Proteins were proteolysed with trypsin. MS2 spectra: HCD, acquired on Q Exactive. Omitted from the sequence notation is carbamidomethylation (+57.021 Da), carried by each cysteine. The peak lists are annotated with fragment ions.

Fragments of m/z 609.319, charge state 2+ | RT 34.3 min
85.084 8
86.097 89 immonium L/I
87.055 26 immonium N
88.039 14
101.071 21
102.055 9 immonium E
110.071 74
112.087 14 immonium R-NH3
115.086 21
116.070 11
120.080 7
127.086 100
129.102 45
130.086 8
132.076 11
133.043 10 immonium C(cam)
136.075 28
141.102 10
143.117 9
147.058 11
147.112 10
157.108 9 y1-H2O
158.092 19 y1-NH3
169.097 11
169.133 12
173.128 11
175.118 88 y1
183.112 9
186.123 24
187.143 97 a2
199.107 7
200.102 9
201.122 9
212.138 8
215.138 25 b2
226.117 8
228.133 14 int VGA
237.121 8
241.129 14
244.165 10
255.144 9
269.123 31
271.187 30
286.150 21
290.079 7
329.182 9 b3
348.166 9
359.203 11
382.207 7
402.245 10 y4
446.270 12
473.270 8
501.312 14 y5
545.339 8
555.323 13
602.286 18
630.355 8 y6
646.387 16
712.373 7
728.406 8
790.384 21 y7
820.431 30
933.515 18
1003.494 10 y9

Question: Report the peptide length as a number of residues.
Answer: It contains 11 residues.

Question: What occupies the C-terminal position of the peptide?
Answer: Arginine, i.e. R.

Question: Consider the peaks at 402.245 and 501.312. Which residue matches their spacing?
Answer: Measured gap 99.067 versus residue mass 99.068: a match to valine (V).

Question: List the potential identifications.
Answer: TLNVCEVGAVR
Match confidence: 99%

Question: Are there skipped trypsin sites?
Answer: None present.